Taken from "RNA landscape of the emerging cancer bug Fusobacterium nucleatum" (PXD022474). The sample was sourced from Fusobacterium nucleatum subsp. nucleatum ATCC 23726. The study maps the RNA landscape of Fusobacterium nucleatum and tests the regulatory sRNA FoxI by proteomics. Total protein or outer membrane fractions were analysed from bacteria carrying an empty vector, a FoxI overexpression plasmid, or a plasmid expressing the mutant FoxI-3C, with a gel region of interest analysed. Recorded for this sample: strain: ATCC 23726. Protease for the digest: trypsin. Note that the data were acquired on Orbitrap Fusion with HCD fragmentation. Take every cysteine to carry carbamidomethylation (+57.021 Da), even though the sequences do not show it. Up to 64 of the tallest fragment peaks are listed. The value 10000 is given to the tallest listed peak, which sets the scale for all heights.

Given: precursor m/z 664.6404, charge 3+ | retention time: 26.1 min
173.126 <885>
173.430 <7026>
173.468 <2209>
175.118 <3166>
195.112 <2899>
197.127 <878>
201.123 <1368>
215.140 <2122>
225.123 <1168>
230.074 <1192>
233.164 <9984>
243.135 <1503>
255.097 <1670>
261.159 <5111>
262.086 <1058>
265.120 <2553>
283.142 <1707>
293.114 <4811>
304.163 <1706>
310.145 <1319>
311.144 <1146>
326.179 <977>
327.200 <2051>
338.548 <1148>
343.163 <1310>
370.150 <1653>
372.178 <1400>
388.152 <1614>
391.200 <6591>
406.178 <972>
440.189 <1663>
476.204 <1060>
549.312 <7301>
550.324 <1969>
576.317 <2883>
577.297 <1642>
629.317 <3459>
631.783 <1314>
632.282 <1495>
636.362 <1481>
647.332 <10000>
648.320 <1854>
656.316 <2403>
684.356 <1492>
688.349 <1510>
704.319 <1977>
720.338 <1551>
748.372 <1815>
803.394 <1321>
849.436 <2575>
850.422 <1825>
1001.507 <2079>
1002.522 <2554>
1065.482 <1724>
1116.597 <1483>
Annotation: y3 at 391.200, y5 at 576.317, y7 at 748.372, y10 at 1065.482, y14^2 at 720.338, b2 at 261.159, y3-CH4SO at 327.200, a2 at 233.164, internal GDG at 230.074, internal GGM(+15.99) at 262.086
Match: LFYELGGM(+15.99)SETGDGKPM(+15.99)K
ID confidence: 40%